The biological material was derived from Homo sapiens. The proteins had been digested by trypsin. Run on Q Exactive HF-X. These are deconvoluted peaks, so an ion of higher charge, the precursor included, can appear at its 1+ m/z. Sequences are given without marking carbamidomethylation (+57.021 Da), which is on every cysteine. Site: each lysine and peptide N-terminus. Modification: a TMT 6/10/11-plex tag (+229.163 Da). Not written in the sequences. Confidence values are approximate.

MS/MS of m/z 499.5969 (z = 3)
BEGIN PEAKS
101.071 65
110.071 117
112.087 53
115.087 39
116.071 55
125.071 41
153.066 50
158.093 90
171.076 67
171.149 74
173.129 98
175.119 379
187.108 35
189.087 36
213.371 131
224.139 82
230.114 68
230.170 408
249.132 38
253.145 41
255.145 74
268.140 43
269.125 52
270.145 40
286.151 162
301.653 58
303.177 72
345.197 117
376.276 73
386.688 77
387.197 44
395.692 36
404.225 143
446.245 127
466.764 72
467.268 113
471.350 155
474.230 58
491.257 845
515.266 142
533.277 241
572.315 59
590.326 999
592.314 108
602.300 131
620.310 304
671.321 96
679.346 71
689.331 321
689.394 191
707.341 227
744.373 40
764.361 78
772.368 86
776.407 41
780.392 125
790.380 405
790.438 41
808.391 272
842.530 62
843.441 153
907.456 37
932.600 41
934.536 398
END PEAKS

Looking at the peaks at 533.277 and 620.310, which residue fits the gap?
Observed 87.033, residue mass 87.032, matched to serine (S).

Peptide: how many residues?
Residues: 12.

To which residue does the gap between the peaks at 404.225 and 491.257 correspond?
The gap is 87.032, which matches serine (S), residue mass 87.032.

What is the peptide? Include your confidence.
DTSSSTVVSTQR
ID confidence: 0.99

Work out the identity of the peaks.
mz,ion
175.119,y1
303.177,y2
404.225,y3
491.257,y4
590.326,y5
689.394,y6
790.438,y7
345.197,b1
446.245,b2
533.277,b3
620.310,b4
707.341,b5
808.391,b6
907.456,b7
158.093,y1-NH3
286.151,y2-NH3
387.197,y3-NH3
474.230,y4-NH3
572.315,y5-H2O
515.266,b3-H2O
602.300,b4-H2O
689.331,b5-H2O
790.380,b6-H2O
592.314,a4
679.346,a5
780.392,a6
171.076,int TS-H2O
187.108,int VS
189.087,int TS
230.114,int TQ
101.071,imm. Q
112.087,imm. R-NH3
230.170,cleaved tag

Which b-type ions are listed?
b1, b2, b3, b4, b5, b6 and b7.

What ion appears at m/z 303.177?
Identity of m/z 303.177: y2 - the last 2 residues (QR), charge 1+.

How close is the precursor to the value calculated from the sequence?
Compared with the calculated m/z (499.5966), the error amounts to +0.5 ppm.